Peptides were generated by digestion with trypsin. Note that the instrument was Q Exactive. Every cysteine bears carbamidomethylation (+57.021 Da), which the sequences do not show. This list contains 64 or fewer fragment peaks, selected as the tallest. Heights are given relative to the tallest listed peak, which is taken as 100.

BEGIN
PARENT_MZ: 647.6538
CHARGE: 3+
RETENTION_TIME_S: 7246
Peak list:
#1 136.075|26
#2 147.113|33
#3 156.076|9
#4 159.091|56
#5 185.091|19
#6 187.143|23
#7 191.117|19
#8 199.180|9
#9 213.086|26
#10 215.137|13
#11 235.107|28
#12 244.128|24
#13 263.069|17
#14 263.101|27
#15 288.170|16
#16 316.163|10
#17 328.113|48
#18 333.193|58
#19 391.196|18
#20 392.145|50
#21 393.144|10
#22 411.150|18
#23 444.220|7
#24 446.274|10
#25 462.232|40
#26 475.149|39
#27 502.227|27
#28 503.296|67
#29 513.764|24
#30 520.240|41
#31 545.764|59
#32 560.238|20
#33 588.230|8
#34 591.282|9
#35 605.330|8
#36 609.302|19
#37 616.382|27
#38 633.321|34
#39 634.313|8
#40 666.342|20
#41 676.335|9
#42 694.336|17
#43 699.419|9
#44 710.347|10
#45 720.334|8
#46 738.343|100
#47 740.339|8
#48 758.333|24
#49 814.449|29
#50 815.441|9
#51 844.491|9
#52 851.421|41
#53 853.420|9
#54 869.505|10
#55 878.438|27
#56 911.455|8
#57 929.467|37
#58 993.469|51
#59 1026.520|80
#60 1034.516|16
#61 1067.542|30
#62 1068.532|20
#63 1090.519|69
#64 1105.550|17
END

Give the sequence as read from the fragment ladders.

The precursor is at m/z 647.6538, its charge is 3+, and its neutral mass is 1939.940 Da.

y series, C-terminal residue first, counted from water plus a proton (19.018):
y1 147.113: +128.095 = K
y2 333.193: +186.080 = W
y3 446.274: +113.081 = L/I
y4 503.296: +57.022 = G
y5 616.382: +113.086 = L/I
y7 878.438: +262.056 = tentatively D + M(+15.99), order unknown
y8 993.469: +115.031 = D
y9 1090.519: +97.050 = P
Taking the last y ion from MH+ leaves 850.43 = an unread stretch

For the b series, read from the N-terminus and start from a proton (1.007):
b ion 462.232: +461.225 = an unread stretch
b ion 609.302: +147.070 = F
b ion 738.343: +129.041 = E
b ion 851.421: +113.078 = L/I

What the steps support is <gap 461.225>FELPD<gap 262.056>LGLWK; they leave the rest open. I and L are not distinguished.

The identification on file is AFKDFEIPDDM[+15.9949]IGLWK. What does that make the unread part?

The gap of 461.225 is AFKD, calculated 461.227.
The gap of 262.056 is DM[+15.9949], calculated 262.062.
Calculated mass 1939.939 Da; observed 1939.940 Da.

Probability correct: 0.99
Peak annotations:
y1 +K 147.113
y2 +W 333.193
y3 +L 446.274
y4 +G 503.296
y5 +I 616.382
y7 +DM[+15.9949] 878.438
y8 +D 993.469
y9 +P 1090.519
y9²⁺ 545.764
b4 462.232
b5 +F 609.302
b6 +E 738.343
b7 +I 851.421
y2-NH3 316.163
y6-CH4SO 699.419
y8-CH4SO 929.467
y9-CH4SO 1026.520
y9-CH4SO²⁺ 513.764
b4-H2O 444.220
b6-H2O 720.334
a2 191.117
a6 710.347
int PD-CO 185.091
int PD 213.086
int DF-CO 235.107
int KD 244.128
int DM[+15.9949] 263.069
int DF 263.101
int PDD 328.113
int FKD 391.196
int DFE 392.145
int PDDM[+15.9949] 475.149
int KDFE 520.240
int PDDM[+15.9949]I 588.230
imm W 159.091